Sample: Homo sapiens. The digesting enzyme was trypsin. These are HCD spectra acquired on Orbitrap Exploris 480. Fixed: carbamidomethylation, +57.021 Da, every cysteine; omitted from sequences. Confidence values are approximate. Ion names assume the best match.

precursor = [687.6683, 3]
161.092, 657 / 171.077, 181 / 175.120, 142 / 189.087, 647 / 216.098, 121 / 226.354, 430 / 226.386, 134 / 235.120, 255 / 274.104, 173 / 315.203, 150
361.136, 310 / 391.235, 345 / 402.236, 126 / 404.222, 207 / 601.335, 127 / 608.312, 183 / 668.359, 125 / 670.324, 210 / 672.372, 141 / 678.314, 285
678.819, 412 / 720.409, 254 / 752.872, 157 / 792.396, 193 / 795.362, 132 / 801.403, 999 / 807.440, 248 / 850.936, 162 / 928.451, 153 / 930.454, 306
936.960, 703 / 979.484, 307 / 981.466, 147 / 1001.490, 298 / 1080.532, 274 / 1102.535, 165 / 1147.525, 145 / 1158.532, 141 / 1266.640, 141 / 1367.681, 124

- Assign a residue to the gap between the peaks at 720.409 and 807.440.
  The difference is 87.031, which corresponds to serine (S), residue mass 87.032.

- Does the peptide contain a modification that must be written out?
  No.

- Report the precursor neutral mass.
  Subtract 1.00728 from the m/z and multiply the result by 3: 2059.983 Da.

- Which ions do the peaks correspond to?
  801.403  y16^2+
936.960  y19^2+
161.092  a2
189.087  b2
391.235  y3
361.136  b4
979.484  y10
1080.532  y11
235.120  internal PH
720.409  y7
807.440  y8
404.222  y8^2+
792.396  y16-H2O^2+
171.077  b2-H2O
274.104  internal TGD
850.936  y17^2+
752.872  y15^2+
928.451  y19-NH3^2+
981.466  b10
1266.640  y13
795.362  b8
1367.681  y14

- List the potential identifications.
  STGDVPHTSVTGDSGSGKPFK
Probability correct: 99%
Other possibilities: none

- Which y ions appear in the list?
  y3, y7, y8, y10, y11, y13, y14, y15, y16, y17 and y19.

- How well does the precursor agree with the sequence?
  +1.0 ppm, based on a calculated m/z of 687.6676.

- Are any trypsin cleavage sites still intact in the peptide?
  Zero.

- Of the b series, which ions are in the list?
  b2, b4, b8 and b10.